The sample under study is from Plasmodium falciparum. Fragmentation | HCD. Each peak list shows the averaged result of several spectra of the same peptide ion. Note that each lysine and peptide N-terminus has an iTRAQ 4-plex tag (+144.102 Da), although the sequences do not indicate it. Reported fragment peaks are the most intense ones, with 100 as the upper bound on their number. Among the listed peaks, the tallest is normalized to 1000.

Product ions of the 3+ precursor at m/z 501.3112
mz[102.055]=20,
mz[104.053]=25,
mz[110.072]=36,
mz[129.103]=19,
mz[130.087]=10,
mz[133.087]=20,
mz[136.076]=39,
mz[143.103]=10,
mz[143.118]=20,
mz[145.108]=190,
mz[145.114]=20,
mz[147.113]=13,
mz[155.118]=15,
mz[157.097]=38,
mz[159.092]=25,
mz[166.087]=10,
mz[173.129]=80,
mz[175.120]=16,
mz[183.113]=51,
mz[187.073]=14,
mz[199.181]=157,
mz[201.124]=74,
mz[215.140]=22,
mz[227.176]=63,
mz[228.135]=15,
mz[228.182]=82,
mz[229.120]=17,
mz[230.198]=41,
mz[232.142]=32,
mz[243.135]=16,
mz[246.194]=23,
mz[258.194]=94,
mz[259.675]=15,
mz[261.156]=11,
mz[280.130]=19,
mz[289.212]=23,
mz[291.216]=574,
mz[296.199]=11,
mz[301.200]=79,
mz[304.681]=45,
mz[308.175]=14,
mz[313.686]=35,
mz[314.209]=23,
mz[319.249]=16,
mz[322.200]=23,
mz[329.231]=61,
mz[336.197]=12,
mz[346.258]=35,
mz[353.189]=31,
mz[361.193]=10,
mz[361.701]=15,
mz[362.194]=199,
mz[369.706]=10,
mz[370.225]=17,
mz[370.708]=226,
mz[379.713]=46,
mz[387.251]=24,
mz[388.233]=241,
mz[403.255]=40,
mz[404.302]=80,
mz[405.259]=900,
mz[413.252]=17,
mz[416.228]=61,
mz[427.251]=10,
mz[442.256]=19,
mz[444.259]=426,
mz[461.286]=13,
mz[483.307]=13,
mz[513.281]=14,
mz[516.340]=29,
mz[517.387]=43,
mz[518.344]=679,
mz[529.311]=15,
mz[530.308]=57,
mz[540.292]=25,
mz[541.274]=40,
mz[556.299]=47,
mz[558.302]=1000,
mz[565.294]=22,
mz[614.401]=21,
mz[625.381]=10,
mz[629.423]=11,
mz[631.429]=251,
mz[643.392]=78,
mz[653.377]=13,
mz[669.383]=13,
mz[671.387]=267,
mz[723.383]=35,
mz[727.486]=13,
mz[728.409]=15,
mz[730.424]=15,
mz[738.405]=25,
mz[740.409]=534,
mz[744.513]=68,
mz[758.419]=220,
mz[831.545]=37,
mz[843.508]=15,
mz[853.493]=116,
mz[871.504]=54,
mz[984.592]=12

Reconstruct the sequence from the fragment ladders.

The neutral mass of the precursor (m/z 501.3112, 3+) is 1500.912 Da.

From a start of water plus a proton (19.018), the y ions read from the C-terminal end:
y1 291.216: +272.198 = K(+144.10)
y2 405.259: +114.043 = N
y3 518.344: +113.085 = L/I
y4 631.429: +113.085 = L/I
y5 744.513: +113.084 = L/I
y6 831.545: +87.032 = S
What is left from the last y ion to MH+: 670.37 = a gap, left open

The b-ion series, read from the N-terminus, with a start of 1.007 (one proton):
b1 258.194: +257.187 = L/I with the terminal +144.10
b2 329.231: +71.037 = A
b3 444.259: +115.028 = D
b4 558.302: +114.043 = N
b5 671.387: +113.085 = L/I
b6 758.419: +87.032 = S
b7 871.504: +113.085 = L/I
b8 984.592: +113.088 = L/I
MH+ less water exceeds the last b ion by 499.32, corresponding to a gap, left open

Answer: the peptide is LADNISLLLNK, with calculated mass 1500.912 Da. The mass differences alone cannot distinguish L from I.

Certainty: very strong
Annotation:
whole tag 145.11
internal-IS-28 173.13
internal-IS-18 183.11
internal-AD 187.07
internal-LL-28 199.18
internal-IS 201.12
internal-LL 227.18
internal-NI 228.14
a1 230.20
b1 258.19
y3^2+ 259.68
y1 291.22
internal-ISL-18 296.20
internal-ISL 314.21
b2 329.23
y2-18 387.25
y2-17 388.23
y2 405.26
b3 444.26
y3 518.34
a4 530.31
b4-18 540.29
b4-17 541.27
b4 558.30
y4-17 614.40
y4 631.43
a5 643.39
b5-18 653.38
b5 671.39
y5-17 727.49
a6 730.42
b6-18 740.41
y5 744.51
b6 758.42
y6 831.55
a7 843.51
b7-18 853.49
b7 871.50
b8 984.59